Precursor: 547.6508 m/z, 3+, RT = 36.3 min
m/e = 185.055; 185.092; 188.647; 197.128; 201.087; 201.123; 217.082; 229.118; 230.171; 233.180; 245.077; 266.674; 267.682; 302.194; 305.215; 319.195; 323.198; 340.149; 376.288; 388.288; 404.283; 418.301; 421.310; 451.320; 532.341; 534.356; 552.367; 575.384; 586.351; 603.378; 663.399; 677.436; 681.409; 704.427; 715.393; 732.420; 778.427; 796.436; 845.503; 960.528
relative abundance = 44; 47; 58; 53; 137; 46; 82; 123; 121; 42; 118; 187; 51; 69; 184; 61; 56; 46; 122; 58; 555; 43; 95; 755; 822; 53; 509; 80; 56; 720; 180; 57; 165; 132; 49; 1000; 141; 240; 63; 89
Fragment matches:
- 451.320: y1
- 552.367: y2
- 681.409: y3
- 796.436: y4
- 404.283: b1
- 532.341: b2
- 603.378: b3
- 732.420: b4
- 845.503: b5
- 960.528: b6
- 534.356: y2-H2O
- 267.682: y2-H2O²⁺
- 663.399: y3-H2O
- 778.427: y4-H2O
- 586.351: b3-NH3
- 715.393: b4-NH3
- 376.288: a1
- 575.384: a3
- 704.427: a4
- 201.087: internal-AE
- 201.123: internal-LD-CO
- 217.082: internal-DE-CO
- 229.118: internal-LD
- 245.077: internal-DE
- 305.215: cleaved tag
Best match: [TMTpro]-VQAELDETK[TMTpro] - 99%
Mods: a TMTpro tag on the N-terminus and a TMTpro tag on K9; Precursor mass error: +1.7 ppm; Intensity explained: 86%; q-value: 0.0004; Species: Homo sapiens; Residues whose order the peaks leave open: none

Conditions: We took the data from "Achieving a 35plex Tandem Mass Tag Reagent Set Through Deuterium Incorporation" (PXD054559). Organism(s): Homo sapiens. Conditions of this sample: material: cells. The peptides come from proteins digested with trypsin. The spectra were recorded with HCD fragmentation.